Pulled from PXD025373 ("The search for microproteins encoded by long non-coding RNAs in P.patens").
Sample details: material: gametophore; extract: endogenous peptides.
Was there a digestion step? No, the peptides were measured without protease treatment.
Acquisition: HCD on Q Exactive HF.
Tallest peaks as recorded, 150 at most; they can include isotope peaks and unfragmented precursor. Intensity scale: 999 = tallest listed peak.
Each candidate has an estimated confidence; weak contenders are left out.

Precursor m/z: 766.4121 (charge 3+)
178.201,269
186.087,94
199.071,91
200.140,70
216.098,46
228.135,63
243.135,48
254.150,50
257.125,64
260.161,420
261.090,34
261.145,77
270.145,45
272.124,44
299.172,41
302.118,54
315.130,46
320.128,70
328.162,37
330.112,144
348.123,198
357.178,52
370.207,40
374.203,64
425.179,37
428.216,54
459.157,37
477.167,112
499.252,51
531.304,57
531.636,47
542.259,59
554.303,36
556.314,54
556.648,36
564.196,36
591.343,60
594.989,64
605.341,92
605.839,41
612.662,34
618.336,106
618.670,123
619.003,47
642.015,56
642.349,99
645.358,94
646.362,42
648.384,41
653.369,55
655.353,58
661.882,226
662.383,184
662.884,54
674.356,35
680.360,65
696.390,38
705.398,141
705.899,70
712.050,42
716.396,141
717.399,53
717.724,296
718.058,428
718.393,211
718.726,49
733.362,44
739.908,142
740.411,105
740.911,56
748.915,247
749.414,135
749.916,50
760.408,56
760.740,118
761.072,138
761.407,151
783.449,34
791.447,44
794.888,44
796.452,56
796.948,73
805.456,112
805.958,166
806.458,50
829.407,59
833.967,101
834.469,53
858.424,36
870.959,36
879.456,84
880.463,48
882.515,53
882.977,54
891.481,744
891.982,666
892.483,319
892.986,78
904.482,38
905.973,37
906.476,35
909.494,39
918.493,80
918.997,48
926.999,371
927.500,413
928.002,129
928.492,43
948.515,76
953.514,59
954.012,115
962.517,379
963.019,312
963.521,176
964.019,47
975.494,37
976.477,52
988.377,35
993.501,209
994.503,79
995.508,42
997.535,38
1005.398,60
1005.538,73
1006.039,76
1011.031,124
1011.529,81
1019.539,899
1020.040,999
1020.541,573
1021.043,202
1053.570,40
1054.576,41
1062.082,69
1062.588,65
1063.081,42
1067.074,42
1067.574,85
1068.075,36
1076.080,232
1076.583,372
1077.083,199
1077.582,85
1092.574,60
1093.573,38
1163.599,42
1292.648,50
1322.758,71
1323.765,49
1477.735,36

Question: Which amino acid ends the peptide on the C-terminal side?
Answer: Glutamine, Q.

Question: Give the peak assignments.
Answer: y2 (260.161); y3 (374.203); y22+++ (718.393); b6 (554.303); b7 (655.353); b8 (783.449); b9 (882.515); b13++ (605.341); b14 (1322.758); b14++ (661.882); b15++ (705.398); b16++ (748.915); b17++ (805.456); b18++ (833.967); b19++ (891.481); b20++ (926.999); b21++ (962.517); b22++ (1019.539); b23++ (1076.080); y2-NH3 (243.135); y3-NH3 (357.178); y4-NH3 (428.216); y5-NH3 (499.252); b14-NH3++ (653.369); b15-H2O++ (696.390); b16-H2O++ (739.908); b17-H2O++ (796.452); b17-NH3++ (796.948); b20-NH3++ (918.493); b21-H2O++ (953.514); b21-NH3++ (954.012); b22-NH3++ (1011.031); b23-H2O++ (1067.074); b23-NH3++ (1067.574); precursor-H2O+++ (760.408); precursor-NH3+++ (760.740); AN internal (186.087); NL-CO internal (200.140); NL internal (228.135); AAN internal (257.125); ANL internal (299.172); GDAA internal (315.130); VGGN internal (328.162); AANL internal (370.207); b13++ iso1 (605.839); b14++ iso1 (662.383); b14++ iso2 (662.884); b15++ iso1 (705.899); y22+++ iso1 (718.726); b16-H2O++ iso1 (740.411); b16-H2O++ iso2 (740.911); b16++ iso1 (749.414); b16++ iso2 (749.916); precursor-NH3+++ iso1 (761.072); precursor-NH3+++ iso2 (761.407); b17++ iso1 (805.958); b17++ iso2 (806.458); b18++ iso1 (834.469); b19++ iso1 (891.982); b19++ iso2 (892.483); b19++ iso3 (892.986); b20-NH3++ iso1 (918.997); b20++ iso1 (927.500); b20++ iso2 (928.002); b21++ iso1 (963.019); b21++ iso2 (963.521); b21++ iso3 (964.019); b22-NH3++ iso1 (1011.529); b22++ iso1 (1020.040); b22++ iso2 (1020.541); b22++ iso3 (1021.043); b23-NH3++ iso1 (1068.075); b23++ iso1 (1076.583); b23++ iso2 (1077.083); b23++ iso3 (1077.582); b14 iso1 (1323.765)

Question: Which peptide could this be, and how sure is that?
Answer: GSGPRVTKVGGNVISSLGDAANLQ [99%]